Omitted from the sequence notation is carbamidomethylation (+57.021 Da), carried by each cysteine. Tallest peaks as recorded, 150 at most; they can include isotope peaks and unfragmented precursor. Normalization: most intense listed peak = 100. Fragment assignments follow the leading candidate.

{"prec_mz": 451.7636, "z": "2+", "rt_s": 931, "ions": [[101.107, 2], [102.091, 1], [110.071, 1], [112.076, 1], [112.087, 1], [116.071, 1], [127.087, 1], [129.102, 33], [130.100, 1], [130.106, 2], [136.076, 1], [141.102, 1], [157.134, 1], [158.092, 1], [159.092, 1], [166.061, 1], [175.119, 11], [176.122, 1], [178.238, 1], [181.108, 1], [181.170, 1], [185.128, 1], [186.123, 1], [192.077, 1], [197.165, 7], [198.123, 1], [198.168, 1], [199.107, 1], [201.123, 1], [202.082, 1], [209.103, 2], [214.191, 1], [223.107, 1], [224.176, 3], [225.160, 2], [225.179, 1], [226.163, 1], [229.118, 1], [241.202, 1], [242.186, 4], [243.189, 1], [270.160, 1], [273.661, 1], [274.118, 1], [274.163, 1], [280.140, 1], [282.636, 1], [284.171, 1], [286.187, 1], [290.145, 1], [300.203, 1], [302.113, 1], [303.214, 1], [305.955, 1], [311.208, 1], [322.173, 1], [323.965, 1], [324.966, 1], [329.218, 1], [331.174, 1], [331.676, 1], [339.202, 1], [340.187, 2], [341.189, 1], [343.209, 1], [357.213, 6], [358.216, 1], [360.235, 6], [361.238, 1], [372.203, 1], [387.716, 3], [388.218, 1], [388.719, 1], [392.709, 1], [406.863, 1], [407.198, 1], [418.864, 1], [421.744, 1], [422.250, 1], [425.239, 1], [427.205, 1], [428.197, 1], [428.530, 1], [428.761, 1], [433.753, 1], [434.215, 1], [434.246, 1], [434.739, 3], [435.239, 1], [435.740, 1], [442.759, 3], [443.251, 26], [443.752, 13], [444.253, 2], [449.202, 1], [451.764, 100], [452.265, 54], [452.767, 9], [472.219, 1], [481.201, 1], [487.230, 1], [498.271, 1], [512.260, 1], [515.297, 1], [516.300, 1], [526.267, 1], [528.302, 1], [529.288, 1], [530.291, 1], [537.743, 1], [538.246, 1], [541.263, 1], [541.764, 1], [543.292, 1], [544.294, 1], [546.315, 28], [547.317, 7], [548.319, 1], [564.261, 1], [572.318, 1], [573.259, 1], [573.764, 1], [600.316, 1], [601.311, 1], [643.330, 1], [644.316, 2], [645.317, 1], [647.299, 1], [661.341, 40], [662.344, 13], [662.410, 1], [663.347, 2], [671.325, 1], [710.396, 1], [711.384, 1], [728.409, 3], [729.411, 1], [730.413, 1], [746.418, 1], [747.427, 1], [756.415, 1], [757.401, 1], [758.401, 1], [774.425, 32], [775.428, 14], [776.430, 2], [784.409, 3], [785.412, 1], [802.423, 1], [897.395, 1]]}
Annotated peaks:
451.764  precursor++
452.265  precursor++ isotope
661.341  y5
774.425  y6
546.315  y4
443.251  precursor-NH3++
775.428  y6 isotope
662.344  y5 isotope
443.752  precursor-NH3++ isotope
175.119  y1
452.767  precursor++ 2nd isotope
547.317  y4 isotope
360.235  y3
357.213  b3
242.186  b2
728.409  b6
442.759  precursor-H2O++
387.716  y6++
224.176  b2-H2O
340.187  b3-NH3
225.160  b2-NH3
101.107  a1
444.253  precursor-NH3++ 2nd isotope
644.316  y5-NH3
776.430  y6 2nd isotope
663.347  y5 2nd isotope
331.174  y5++
529.288  y4-NH3
388.218  y6++ isotope
729.411  b6 isotope
339.202  b3-H2O
757.401  y6-NH3
214.191  a2
358.216  b3 isotope
361.238  y3 isotope
515.297  a4
186.123  int(GK)
159.092  imm W
543.292  b4
343.209  y3-NH3
643.330  y5-H2O
303.214  y2
548.319  y4 2nd isotope
273.661  y4++
176.122  y1 isotope
645.317  y5-NH3 isotope
600.316  b5
329.218  a3
756.415  y6-H2O
331.676  y5++ isotope
711.384  b6-NH3
530.291  y4-NH3 isotope
302.113  int(DW)
158.092  y1-NH3
112.087  imm R-NH3
341.189  b3-NH3 isotope
372.203  int(WGK)
243.189  b2 isotope
226.163  b2-NH3 isotope
229.118  int(LD)
758.401  y6-NH3 isotope
286.187  y2-NH3
274.118  int(DW-CO)
225.179  b2-H2O isotope
201.123  int(LD-CO)
322.173  y5-H2O++
544.294  b4 isotope
516.300  a4 isotope
572.318  a5
487.230  int(DWGK)
274.163  y4++ isotope
710.396  b6-H2O
472.219  int(LDWG)
526.267  b4-NH3
730.413  b6 2nd isotope
528.302  y4-H2O
388.719  y6++ 2nd isotope
Peptide call: KLDWGKR, very strong
Monoisotopic mass: 901.5134 Da
Precursor mass error: -0.8 ppm
Share of listed intensity explained: 85%
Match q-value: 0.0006
Measured neutral mass: 901.513 Da

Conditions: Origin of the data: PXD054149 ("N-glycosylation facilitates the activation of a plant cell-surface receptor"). The sample under study is from Arabidopsis thaliana. The sample: material: seedlings, MIK2-HA gel band; genotype: 35S::MIK2-HA overexpression; time: 2 weeks; medium: 1/2 MS plates; extract: anti-HA immunoprecipitation, in-gel trypsin digest. Protease used: trypsin. Mass spectrometer: Orbitrap Fusion Lumos. Fragmentation method: HCD.